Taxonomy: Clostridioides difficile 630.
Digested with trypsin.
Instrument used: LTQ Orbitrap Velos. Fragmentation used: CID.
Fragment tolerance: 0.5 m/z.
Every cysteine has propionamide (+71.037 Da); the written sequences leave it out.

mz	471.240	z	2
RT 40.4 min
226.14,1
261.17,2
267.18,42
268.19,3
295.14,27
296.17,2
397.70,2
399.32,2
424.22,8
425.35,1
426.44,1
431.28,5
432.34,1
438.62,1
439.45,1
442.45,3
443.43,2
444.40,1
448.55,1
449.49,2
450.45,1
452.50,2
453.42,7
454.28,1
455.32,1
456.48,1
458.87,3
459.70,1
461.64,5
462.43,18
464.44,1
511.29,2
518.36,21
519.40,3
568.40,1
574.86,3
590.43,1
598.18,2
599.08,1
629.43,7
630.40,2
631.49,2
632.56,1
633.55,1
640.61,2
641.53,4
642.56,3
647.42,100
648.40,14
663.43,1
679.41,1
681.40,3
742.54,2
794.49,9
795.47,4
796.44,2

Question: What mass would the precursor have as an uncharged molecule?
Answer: Neutral mass: 940.465 Da; formula: (m/z − 1.00728) × 2.

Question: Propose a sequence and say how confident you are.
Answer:
- FFESGLNK [near certain, 99%]

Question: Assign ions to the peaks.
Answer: 267.18 -> a2; 295.14 -> b2; 424.22 -> b3; 425.35 -> b3 iso1; 431.28 -> y4; 432.34 -> y4 iso1; 462.43 -> precursor-H2O++; 511.29 -> b4; 518.36 -> y5; 519.40 -> y5 iso1; 629.43 -> y6-H2O; 647.42 -> y6; 648.40 -> y6 iso1; 681.40 -> b6; 794.49 -> y7; 795.47 -> b7; 796.44 -> b7 iso1

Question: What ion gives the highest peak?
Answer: m/z 647.42, ion y6, the last 6 residues (ESGLNK), charge 1+.